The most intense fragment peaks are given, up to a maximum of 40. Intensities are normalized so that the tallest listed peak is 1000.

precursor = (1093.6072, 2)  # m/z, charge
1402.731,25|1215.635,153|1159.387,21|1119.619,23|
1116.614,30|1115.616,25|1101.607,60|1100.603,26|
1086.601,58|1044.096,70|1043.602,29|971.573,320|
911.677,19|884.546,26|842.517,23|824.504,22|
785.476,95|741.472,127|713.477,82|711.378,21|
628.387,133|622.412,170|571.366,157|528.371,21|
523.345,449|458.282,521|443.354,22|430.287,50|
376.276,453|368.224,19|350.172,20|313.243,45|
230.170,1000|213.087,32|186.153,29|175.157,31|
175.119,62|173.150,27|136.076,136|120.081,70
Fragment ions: [(376.28, "y(1)"), (523.35, "y(2)"), (622.41, "y(3)"), (785.48, "y(4)"), (884.55, "y(5)"), (1086.60, "y(7)"), (458.28, "b(1)"), (571.37, "b(2)"), (628.39, "b(3)"), (741.47, "b(4)"), (842.52, "b(5)"), (1100.60, "b(7)"), (1215.64, "b(8)"), (824.50, "b(5)-H2O"), (430.29, "a(1)"), (713.48, "a(4)"), (350.17, "int SVY"), (120.08, "immonium F"), (136.08, "immonium Y"), (230.17, "whole tag")]
Sequence: [+229.1629]-K[+100.0160]LGLTEEDSVYVFK[+229.1629] (confidence 90%)
Modified residues: a TMT 6/10/11-plex tag on the N-terminus, succinylation on K1 and a TMT 6/10/11-plex tag on K14
Monoisotopic mass: 2185.1924 Da
Protein match: Calsequestrin-1 (Casq1, O09165)
Position in protein: 120-133
Protein's organism: Mus musculus
Measured neutral mass: 2185.200 Da

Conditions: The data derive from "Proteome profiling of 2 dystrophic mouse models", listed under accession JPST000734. Sampled organism(s): Mus musculus. Sample details: strain: C57BL/6 background; material: tibialis anterior muscle; health: mixed: healthy and Duchenne muscular dystrophy models; time: 80 weeks of age; multiplexed genotypes: wild type, mdx, mdx52 (3 mice each); fraction: IEF fraction 12. Protease for the digest: trypsin. Instrument: Q Exactive; fragmentation: HCD.